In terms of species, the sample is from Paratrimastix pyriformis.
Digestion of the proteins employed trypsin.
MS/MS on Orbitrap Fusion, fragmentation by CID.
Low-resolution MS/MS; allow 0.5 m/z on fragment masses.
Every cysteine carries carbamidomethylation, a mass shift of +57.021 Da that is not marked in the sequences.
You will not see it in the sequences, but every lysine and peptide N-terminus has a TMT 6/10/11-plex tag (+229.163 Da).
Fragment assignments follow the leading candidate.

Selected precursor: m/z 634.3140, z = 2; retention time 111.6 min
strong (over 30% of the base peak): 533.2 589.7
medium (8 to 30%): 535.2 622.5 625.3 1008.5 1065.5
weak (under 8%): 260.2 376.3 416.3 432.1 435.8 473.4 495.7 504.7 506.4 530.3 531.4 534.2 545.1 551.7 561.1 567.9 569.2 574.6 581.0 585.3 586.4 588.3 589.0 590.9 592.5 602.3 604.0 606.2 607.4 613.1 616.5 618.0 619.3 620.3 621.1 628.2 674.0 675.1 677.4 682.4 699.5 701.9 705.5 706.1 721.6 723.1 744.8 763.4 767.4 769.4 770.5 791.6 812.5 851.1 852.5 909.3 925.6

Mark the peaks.
260.2: y3
416.3: y5
535.2: a3
625.3: precursor-H2O^2
852.5: b5
1008.5: b7
1065.5: b8

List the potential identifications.
EFGCEGVGLA
Estimated confidence: 0.99
Other candidates: nothing close